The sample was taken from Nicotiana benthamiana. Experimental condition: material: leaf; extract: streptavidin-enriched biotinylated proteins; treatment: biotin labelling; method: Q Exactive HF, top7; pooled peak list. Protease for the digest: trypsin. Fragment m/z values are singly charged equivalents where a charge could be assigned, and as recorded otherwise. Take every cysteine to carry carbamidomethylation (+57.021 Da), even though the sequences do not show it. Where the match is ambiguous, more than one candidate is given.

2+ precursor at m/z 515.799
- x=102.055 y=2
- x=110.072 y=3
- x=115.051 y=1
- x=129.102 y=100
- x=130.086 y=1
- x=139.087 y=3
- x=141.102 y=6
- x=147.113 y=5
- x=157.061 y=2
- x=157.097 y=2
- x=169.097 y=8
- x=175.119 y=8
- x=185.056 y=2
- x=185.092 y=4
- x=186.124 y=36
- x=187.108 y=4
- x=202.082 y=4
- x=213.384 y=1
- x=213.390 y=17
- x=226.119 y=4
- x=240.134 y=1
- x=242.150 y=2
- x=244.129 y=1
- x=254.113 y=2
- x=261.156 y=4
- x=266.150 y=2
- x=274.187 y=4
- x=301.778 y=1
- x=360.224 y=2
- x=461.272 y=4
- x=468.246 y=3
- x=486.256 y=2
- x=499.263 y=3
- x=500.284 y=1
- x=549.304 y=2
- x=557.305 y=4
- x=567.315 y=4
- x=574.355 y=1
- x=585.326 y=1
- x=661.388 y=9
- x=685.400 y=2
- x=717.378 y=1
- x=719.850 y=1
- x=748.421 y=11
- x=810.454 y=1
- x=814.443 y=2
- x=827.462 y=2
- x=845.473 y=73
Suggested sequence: GKPSSLTVNK (firm, 99%)
Mods: none
Formula: C44H79N13O15
Calculated monoisotopic mass: 1029.5819 Da
Bond coverage: 8 of 9
From protein: WW domain-binding protein 4 (LOC107788750, A0A1S3ZNU7)
Residues: 211-220
Residues the ladder does not order: G1-K2
Peak identities: 147.113: y1 | 261.156: y2 | 360.224: y3 | 461.272: y4 | 574.355: y5 | 661.388: y6 | 748.421: y7 | 845.473: y8 | 186.124: b2 | 129.102: y1-H2O | 130.086: y1-NH3 | 244.129: y2-NH3 | 827.462: y8-H2O | 169.097: b2-NH3 | 266.150: b3-NH3 | 157.097: int(PS-CO) | 185.092: int(PS) | 486.256: int(PSSLT) | 585.326: int(PSSLTV)